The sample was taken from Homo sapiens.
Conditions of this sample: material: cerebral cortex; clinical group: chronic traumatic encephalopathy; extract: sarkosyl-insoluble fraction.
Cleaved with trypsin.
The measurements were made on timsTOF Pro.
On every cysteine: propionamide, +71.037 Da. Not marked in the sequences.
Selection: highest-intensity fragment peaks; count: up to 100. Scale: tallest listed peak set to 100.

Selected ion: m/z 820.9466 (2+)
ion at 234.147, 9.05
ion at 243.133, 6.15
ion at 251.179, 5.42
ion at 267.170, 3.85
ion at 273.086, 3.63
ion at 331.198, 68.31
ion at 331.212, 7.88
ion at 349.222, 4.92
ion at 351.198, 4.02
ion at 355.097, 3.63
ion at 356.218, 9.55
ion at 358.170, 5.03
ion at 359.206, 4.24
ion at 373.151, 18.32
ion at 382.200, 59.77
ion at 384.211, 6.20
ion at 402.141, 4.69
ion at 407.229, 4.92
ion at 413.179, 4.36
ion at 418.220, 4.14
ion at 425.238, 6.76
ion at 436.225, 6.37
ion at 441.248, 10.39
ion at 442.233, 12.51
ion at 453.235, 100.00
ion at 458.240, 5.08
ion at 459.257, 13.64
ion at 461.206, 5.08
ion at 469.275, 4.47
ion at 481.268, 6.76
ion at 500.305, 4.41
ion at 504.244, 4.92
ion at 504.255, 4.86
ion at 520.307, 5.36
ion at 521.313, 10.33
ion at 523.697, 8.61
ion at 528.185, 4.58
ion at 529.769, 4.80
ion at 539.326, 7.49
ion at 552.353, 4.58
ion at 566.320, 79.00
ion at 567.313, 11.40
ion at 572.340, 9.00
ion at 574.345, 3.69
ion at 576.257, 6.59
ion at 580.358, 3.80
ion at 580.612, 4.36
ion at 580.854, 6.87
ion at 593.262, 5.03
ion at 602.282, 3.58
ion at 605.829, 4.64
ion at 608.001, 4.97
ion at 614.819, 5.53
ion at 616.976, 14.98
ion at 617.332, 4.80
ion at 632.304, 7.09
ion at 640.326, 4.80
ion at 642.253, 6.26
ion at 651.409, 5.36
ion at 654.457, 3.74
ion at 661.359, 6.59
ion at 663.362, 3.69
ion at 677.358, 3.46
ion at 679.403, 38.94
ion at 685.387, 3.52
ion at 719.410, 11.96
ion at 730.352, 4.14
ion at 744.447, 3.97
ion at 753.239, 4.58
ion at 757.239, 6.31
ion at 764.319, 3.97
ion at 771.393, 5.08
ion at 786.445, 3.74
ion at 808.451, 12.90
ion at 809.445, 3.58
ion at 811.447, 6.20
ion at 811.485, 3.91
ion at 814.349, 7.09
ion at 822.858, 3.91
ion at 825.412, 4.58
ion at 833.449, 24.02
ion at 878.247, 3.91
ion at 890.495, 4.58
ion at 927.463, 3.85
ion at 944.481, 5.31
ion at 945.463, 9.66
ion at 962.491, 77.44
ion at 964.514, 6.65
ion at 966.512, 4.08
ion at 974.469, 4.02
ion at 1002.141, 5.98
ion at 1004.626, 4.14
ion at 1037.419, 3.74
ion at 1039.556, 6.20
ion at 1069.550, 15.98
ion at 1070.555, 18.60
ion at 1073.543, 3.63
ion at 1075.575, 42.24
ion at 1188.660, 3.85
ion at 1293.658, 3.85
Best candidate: APLGAGVIERHVEHR
Match confidence: 70%
Other contenders: n/a
Peak labels: 677.358 [y5] | 833.449 [y6] | 962.491 [y7] | 1075.575 [y8] | 566.320 [b7] | 679.403 [b8] | 808.451 [b9] | 944.481 [y7-H2O] | 945.463 [y7-NH3] | 529.769 [y8-NH3++]